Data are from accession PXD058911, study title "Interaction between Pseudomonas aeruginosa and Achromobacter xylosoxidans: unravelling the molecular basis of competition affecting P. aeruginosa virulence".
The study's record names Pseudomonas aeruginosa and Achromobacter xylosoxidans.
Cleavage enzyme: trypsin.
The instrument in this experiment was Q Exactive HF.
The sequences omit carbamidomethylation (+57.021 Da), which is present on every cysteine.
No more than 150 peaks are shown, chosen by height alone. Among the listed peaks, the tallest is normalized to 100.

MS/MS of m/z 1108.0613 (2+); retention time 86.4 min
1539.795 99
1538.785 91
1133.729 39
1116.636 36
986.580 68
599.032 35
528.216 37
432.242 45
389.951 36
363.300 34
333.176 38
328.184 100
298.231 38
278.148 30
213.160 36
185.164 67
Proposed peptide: VIDFSDPYYESGLAILVGEK, 90%
Modified residues: none; Chemical formula: C103H155N21O33; Error: -0.7 ppm; Bonds covered: 6 of 19; Protein match: Glutamine ABC transporter substrate-binding protein GlnH (glnH, A0A0M7HE32); Position in protein: 104-123; Protein's organism: Alcaligenes xylosoxydans; Neutral mass: 2214.108 Da; Order not fixed by the main ion series: V1-I2, F4-D6, P7-E10, S11-L16, G18-K20
Explained peaks:
328.184  b3
1539.795  y14 13C
1538.785  y14
986.580  y10
185.164  a2
432.242  y4
333.176  y3
213.160  b2